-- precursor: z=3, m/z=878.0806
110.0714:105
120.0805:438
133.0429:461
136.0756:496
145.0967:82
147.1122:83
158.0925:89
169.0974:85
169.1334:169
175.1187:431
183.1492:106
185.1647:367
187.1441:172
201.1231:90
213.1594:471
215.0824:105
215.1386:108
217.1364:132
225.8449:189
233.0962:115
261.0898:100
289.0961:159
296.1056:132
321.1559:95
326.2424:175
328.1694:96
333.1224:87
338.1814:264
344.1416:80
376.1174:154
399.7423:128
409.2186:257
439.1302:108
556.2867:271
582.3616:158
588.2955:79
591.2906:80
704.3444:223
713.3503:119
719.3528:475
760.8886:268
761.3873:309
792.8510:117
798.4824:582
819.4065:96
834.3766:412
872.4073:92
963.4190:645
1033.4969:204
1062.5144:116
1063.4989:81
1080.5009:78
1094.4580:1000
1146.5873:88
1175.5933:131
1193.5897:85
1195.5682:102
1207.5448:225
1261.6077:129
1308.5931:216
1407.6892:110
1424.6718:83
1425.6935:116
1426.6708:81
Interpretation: VLLFC[Carbamidomethyl]QMTSLMTIMEDYFAYR
Certainty: 99%
Modified residues: carbamidomethylation on C5 | Explained intensity: 65% | Taxon: Homo sapiens | Precursor neutral mass: 2631.220 Da | Order taken from the database: V1-L2, F4-M11
Peak annotations:
imm F: 120.0805
imm C(cam): 133.0429
imm Y: 136.0756
y1-NH3: 158.0925
y1: 175.1187
a2: 185.1647
int. TI-CO: 187.1441
int. SL: 201.1231
b2: 213.1594
int. MT-H2O: 215.0824
int. TI: 215.1386
int. MT: 233.0962
int. ME: 261.0898
int. C[Carbamidomethyl]Q: 289.0961
y2-NH3: 321.1559
b3: 326.2424
y2: 338.1814
int. MED: 376.1174
y3: 409.2186
y4: 556.2867
y5: 719.3528
y6: 834.3766
parent-NH3+++: 872.4073
y7: 963.4190
b9-H2O: 1062.5144
b9-NH3: 1063.4989
y8: 1094.4580
b10-H2O: 1175.5933
y9: 1207.5448
y10: 1308.5931
b12-H2O: 1407.6892
b12: 1425.6935
Likely also present: TAC[Carbamidomethyl]YDIDVEVDDTLK, charge 2, m/z 878.90; its peaks: y1 147.1122, b3 333.1224, y7 819.4065, y9 1033.4969, y10 1146.5873, y11 1261.6077, y12 1424.6718

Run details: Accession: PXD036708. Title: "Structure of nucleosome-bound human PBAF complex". The sample derives from Homo sapiens. Experimental condition: strain: Expi293F; material: purified recombinant PBAF complex bound to acetylated nucleosome; treatment: DSS cross-linking with ADP-BeF3. The digest was prepared with trypsin. Mass spectrometer Q Exactive, fragmentation HCD.